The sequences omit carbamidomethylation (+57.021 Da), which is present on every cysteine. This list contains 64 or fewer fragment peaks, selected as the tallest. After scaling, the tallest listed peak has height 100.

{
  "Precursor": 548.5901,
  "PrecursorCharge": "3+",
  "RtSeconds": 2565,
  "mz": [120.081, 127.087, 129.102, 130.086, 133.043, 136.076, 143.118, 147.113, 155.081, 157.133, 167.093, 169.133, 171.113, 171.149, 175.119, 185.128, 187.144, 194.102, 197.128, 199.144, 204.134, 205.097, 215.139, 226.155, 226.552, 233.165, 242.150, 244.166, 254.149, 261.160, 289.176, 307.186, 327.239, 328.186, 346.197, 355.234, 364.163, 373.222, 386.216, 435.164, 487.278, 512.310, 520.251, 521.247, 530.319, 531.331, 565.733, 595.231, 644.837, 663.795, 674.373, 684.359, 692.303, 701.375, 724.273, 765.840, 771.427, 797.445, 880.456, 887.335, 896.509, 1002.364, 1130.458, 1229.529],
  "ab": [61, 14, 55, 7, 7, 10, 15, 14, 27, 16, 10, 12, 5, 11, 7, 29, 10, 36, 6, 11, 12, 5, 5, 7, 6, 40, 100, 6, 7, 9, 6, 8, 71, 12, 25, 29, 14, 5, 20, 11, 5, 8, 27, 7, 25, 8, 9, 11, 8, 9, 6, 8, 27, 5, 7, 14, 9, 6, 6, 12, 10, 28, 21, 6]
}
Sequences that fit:
- IFGPVKDYECACGK, probability 99%
Modified residues: only the fixed ones
Calculated monoisotopic mass: 1642.7483 Da
Precursor error: +0.1 ppm
Backbone bonds with an ion: 12 of 13
Source protein: DNA-directed RNA polymerase subunit beta' (rpoC, H9UF08)
Identified fragments: y1+ = 147.113; y2+ = 204.134; y3+ = 364.163; y5+ = 595.231; y6+ = 724.273; y7+ = 887.335; y8+ = 1002.364; y9+ = 1130.458; y9++ = 565.733; y10+ = 1229.529; y11++ = 663.795; y12++ = 692.303; y13++ = 765.840; b2+ = 261.160; y1-H2O+ = 129.102; y1-NH3+ = 130.086; y7-H2O++ = 435.164; a2+ = 233.165; GPV internal = 254.149; imm. F = 120.081; imm. C(cam) = 133.043; imm. Y = 136.076

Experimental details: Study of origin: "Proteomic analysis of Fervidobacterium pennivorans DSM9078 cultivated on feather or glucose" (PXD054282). The sample is from Fervidobacterium pennivorans DSM 9078. Recorded for this sample: strain: DSM 9078; genome: CP003260. Protease used: trypsin. The spectra were recorded on Orbitrap Exploris 480.